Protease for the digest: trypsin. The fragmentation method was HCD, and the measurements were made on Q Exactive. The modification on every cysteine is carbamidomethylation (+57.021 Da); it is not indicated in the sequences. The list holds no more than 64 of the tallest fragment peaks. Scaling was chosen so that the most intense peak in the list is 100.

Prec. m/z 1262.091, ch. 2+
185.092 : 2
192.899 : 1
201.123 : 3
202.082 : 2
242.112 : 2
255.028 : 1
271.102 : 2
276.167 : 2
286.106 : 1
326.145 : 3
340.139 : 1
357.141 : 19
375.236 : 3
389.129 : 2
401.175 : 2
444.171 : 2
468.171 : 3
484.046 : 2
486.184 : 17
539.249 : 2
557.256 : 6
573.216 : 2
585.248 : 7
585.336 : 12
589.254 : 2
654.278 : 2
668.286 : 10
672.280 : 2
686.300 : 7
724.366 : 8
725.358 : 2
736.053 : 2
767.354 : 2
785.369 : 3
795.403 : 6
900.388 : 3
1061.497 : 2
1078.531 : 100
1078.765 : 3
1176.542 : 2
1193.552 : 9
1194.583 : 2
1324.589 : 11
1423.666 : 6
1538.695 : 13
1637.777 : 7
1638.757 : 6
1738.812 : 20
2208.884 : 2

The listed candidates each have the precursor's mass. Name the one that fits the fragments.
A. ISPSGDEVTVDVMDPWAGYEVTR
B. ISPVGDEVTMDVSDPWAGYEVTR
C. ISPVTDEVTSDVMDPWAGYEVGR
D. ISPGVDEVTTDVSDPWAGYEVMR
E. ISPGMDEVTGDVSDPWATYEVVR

A, sequence ISPSGDEVTVDVMDPWAGYEVTR. b and y ions matched: 15 for A, 7 for B, 1 for C, 1 for D and 1 for E.

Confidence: confident
Fragment ions:
SP internal 185.092
b2 201.123
PSG internal 242.112
y2 276.167
PSGD internal 357.141
y3 375.236
SGDE internal 389.129
PSGDE internal 486.184
b6-H2O 539.249
b6 557.256
PSGDEV internal 585.248
b7-H2O 668.286
b7 686.300
y6 724.366
b8-H2O 767.354
b8 785.369
y7 795.403
y9-NH3 1061.497
y9 1078.531
y10-NH3 1176.542
y10 1193.552
y11 1324.589
y12 1423.666
y13 1538.695
y14 1637.777
y15 1738.812